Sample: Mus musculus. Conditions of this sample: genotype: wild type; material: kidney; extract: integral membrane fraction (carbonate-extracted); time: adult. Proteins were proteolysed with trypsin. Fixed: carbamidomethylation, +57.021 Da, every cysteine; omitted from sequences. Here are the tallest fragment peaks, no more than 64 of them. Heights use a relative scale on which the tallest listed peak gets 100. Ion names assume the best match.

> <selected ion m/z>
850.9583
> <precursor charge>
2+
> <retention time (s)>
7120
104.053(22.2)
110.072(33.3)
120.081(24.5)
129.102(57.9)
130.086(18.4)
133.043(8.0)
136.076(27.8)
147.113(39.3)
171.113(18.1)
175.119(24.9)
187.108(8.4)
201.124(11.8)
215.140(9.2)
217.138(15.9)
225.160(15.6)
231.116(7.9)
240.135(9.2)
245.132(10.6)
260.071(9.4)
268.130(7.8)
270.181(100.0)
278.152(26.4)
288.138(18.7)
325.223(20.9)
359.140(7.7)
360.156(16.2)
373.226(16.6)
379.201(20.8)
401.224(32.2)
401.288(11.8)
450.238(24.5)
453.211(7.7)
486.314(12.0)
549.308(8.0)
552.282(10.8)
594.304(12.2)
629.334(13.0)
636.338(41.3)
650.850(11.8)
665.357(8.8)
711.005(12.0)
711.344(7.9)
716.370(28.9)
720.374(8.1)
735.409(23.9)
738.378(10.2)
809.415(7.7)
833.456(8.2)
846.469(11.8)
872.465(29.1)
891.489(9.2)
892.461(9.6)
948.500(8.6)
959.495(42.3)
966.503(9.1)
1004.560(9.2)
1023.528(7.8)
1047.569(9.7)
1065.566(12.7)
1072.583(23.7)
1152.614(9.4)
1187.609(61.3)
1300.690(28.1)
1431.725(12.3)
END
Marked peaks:
| m/z | ion |
|---|---|
| 147.113 | y1 |
| 278.152 | y2 |
| 379.201 | y3 |
| 450.238 | y4 |
| 549.308 | y5 |
| 636.338 | y6 |
| 735.409 | y7 |
| 872.465 | y8 |
| 959.495 | y9 |
| 1072.583 | y10 |
| 1187.609 | y11 |
| 594.304 | y11 2+ |
| 1300.690 | y12 |
| 650.850 | y12 2+ |
| 1431.725 | y13 |
| 716.370 | y13 2+ |
| 171.113 | b2 |
| 270.181 | b3 |
| 401.224 | b4 |
| 629.334 | b6 |
| 966.503 | b9 |
| 1065.566 | b10 |
| 1152.614 | b11 |
| 129.102 | y1-H2O |
| 130.086 | y1-NH3 |
| 948.500 | b9-H2O |
| 1047.569 | b10-H2O |
| 373.226 | a4 |
| 187.108 | int VS |
| 201.124 | int LS |
| 217.138 | int MI-CO |
| 231.116 | int VM |
| 245.132 | int MI |
| 288.138 | int GVM |
| 360.156 | int MID |
| 453.211 | int DLSH |
| 104.053 | imm. M |
| 110.072 | imm. H |
Best candidate: LGVMIDLSHVSVATMK
Probability: 0.99
Modified residues: none
Backbone bonds with an ion: 14 of 15
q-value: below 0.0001
Measured neutral mass: 1699.902 Da